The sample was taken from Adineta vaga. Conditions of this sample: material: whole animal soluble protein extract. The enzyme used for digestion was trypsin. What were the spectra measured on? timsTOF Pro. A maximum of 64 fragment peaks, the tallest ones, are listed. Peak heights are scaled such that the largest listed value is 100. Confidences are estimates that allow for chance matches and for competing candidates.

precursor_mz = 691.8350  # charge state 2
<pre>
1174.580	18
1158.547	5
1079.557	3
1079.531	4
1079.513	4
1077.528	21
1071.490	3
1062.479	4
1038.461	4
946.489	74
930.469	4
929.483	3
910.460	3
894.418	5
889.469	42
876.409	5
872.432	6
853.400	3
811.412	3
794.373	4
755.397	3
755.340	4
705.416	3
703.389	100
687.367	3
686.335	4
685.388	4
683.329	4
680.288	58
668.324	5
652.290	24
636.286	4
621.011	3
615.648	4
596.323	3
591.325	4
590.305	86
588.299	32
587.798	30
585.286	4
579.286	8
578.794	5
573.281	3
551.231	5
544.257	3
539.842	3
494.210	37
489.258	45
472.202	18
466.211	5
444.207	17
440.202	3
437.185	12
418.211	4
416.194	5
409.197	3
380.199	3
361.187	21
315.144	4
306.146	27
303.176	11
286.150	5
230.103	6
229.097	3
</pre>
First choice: [Gln->pyro-Glu]-QPPMGWLTWQR
Probability: 0.99
Mods: cyclisation to pyroglutamate on the N-terminus
Chemical formula: C65H91N17O15S
Error: -3.4 ppm
Share of listed intensity explained: 83%
Backbone bonds with an ion: 8 of 10
Neutral mass: 1381.655 Da
Order not shown by the fragments: Q1-P2, Q10-R11
Identified fragments: 286.15 -> y2-NH3+; 303.18 -> y2+; 306.15 -> b3+; 315.14 -> int WQ; 416.19 -> int TWQ; 437.19 -> b4+; 466.21 -> a5+; 472.20 -> int PMGW; 489.26 -> y3+; 494.21 -> b5+; 573.28 -> y4-NH3+; 578.79 -> y9-H2O++; 579.29 -> y9-NH3++; 585.29 -> int PMGWL; 587.80 -> y9++; 588.30 -> y9++ isotope; 590.31 -> y4+; 652.29 -> a6+; 680.29 -> b6+; 683.33 -> parent-NH3++; 685.39 -> y5-H2O+; 686.34 -> int PMGWLT; 703.39 -> y5+; 872.43 -> y6-NH3+; 876.41 -> b8-H2O+; 889.47 -> y6+; 894.42 -> b8+; 946.49 -> y7+; 1062.48 -> b9-H2O+; 1077.53 -> y8+; 1174.58 -> y9+